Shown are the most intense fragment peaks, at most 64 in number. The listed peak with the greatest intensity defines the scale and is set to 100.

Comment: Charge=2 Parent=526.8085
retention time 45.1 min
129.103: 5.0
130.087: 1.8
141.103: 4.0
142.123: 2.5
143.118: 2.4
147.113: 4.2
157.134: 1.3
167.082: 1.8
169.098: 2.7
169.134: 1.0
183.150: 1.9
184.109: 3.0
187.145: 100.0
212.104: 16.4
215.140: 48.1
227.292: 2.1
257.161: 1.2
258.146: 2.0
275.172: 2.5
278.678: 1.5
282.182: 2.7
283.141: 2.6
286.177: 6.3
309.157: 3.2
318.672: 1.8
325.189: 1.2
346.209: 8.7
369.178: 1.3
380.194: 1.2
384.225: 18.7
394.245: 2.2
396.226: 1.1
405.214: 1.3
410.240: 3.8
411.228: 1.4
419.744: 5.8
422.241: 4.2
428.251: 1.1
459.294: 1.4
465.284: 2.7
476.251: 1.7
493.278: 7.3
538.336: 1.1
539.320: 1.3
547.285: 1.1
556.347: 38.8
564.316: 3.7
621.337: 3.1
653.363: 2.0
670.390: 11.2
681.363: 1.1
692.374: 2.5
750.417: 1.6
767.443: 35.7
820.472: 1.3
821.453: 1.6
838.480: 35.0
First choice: TIAPNPIAQK, 99%
Modified residues: none
Elemental formula: C47H81N13O14
Calculated monoisotopic mass: 1051.6026 Da
Mass error: -0.1 ppm
Bonds covered: 8 of 9
Order not fixed by the main ion series: T1-I2
Peak assignments: 147.11 -> y1+, 275.17 -> y2+, 346.21 -> y3+, 459.29 -> y4+, 556.35 -> y5+, 278.68 -> y5++, 670.39 -> y6+, 767.44 -> y7+, 384.23 -> y7++, 838.48 -> y8+, 419.74 -> y8++, 215.14 -> b2+, 286.18 -> b3+, 129.10 -> y1-H2O+, 130.09 -> y1-NH3+, 257.16 -> y2-H2O+, 258.15 -> y2-NH3+, 539.32 -> y5-NH3+, 653.36 -> y6-NH3+, 750.42 -> y7-NH3+, 821.45 -> y8-NH3+, 411.23 -> y8-NH3++, 187.15 -> a2+, 141.10 -> internal AP-CO, 169.10 -> internal AP, 184.11 -> internal PN-CO, 212.10 -> internal PN, 282.18 -> internal IAP, 283.14 -> internal APN, 309.16 -> internal PNP, 325.19 -> internal NPI, 380.19 -> internal APNP, 396.23 -> internal IAPN, 410.24 -> internal PIAQ, 422.24 -> internal PNPI, 493.28 -> internal PNPIA, 621.34 -> internal PNPIAQ

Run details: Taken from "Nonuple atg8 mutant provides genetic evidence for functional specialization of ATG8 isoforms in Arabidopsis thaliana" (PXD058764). The sample was prepared from Arabidopsis thaliana. Conditions of this sample: strain: Col-0; material: seedlings, 7-day-old; extract: streptavidin pull-down of biotinylated proteins, on-bead trypsin digest. Proteolysis was carried out with trypsin. The fragmentation method was HCD, and the measurements were made on Orbitrap Exploris 480.